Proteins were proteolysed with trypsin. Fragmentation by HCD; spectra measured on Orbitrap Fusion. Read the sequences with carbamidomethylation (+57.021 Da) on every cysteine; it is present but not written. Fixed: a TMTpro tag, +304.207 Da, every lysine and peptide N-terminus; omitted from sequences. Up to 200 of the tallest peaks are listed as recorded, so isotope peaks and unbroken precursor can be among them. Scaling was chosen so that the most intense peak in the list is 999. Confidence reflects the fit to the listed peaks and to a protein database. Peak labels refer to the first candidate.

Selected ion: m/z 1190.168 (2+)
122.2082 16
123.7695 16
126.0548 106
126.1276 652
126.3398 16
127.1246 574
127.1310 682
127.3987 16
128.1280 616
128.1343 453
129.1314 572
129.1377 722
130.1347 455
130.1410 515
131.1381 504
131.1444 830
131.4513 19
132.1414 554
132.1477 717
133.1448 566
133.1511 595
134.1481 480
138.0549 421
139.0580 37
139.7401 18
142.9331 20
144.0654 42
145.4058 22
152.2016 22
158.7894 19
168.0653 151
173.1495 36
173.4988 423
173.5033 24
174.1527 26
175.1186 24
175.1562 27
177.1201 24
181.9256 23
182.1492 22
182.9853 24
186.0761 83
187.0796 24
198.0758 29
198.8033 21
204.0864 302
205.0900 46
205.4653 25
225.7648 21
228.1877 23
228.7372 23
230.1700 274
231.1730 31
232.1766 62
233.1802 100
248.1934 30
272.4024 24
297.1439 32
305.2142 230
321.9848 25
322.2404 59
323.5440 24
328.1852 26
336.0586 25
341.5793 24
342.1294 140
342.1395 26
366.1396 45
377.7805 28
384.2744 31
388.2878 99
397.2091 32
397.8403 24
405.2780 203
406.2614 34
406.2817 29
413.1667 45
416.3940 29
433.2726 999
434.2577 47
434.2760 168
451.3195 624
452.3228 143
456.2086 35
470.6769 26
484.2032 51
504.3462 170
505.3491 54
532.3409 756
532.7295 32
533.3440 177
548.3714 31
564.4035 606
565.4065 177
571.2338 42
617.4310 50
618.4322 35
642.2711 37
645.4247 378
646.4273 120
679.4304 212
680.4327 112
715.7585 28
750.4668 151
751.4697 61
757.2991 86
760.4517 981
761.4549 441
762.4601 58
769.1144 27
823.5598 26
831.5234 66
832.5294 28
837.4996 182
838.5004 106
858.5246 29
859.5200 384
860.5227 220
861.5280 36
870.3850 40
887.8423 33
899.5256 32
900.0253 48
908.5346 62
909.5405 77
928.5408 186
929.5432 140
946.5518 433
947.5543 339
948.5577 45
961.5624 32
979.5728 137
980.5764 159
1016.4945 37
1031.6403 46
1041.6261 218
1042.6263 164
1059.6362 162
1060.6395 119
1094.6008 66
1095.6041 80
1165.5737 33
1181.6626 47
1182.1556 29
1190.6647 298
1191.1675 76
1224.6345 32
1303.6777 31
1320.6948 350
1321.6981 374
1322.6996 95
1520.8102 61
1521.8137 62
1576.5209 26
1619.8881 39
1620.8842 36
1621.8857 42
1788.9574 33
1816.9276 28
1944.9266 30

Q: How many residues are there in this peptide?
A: Peptide length = 17 residues.

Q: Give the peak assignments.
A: 451.3195 [y(1) +K], 564.4035 [y(2) +L], 679.4304 [y(3) +D], 750.4668 [y(4) +A], 837.4996 [y(5) +S], 908.5346 [y(6) +A], 979.5728 [y(7) +A], 1094.6008 [y(8) +D], 1320.6948 [y(10) +PE], 1520.8102 [y(12) +SL], 1619.8881 [y(13) +V], 433.2726 [b(1) +Q], 532.3409 [b(2) +V], 645.4247 [b(3) +I], 760.4517 [b(4) +D], 859.5200 [b(5) +V], 946.5518 [b(6) +S], 1059.6362 [b(7) +L], 961.5624 [y(7)-H2O], 1303.6777 [y(10)-NH3], 928.5408 [b(6)-H2O], 1041.6261 [b(7)-H2O], 405.2780 [a(1)], 504.3462 [a(2)], 617.4310 [a(3)], 831.5234 [a(5)], 1031.6403 [a(7)], 1181.6626 [p-NH3++], 328.1852 [internal VID], 342.1294 [internal PED], 413.1667 [internal PEDA], 484.2032 [internal PEDAA], 571.2338 [internal PEDAAS], 305.2142 [cleaved tag], 126.1276 [reporter], 127.1246 [reporter], 127.1310 [reporter], 128.1280 [reporter], 128.1343 [reporter], 129.1314 [reporter], 129.1377 [reporter], 130.1347 [reporter], 130.1410 [reporter], 131.1381 [reporter], 131.1444 [reporter], 132.1414 [reporter], 132.1477 [reporter], 133.1448 [reporter], 133.1511 [reporter], 134.1481 [reporter], 406.2817 [a(1) 13C], 434.2760 [b(1) 13C], 452.3228 [y(1) 13C], 505.3491 [a(2) 13C], 533.3440 [b(2) 13C], 565.4065 [y(2) 13C], 618.4322 [a(3) 13C], 646.4273 [b(3) 13C], 680.4327 [y(3) 13C], 751.4697 [y(4) 13C], 761.4549 [b(4) 13C], 762.4601 [b(4) 13C2], 832.5294 [a(5) 13C], 838.5004 [y(5) 13C], 860.5227 [b(5) 13C], 861.5280 [b(5) 13C2], 929.5432 [b(6)-H2O 13C], 947.5543 [b(6) 13C], 948.5577 [b(6) 13C2], 980.5764 [y(7) 13C], 1042.6263 [b(7)-H2O 13C], 1060.6395 [b(7) 13C], 1095.6041 [y(8) 13C], 1182.1556 [p-NH3++ 13C], 1321.6981 [y(10) 13C], 1322.6996 [y(10) 13C2], 1521.8137 [y(12) 13C], 1620.8842 [y(13) 13C], 1621.8857 [y(13) 13C2]

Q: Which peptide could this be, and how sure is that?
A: QVIDVSLPEDAASADLK (99%)

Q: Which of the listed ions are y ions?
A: y1, y2, y3, y4, y5, y6, y7, y8, y10, y12 and y13.

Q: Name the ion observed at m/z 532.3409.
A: That's b(2) at m/z 532.3409, in other words the first 2 residues (QV), charge 1+.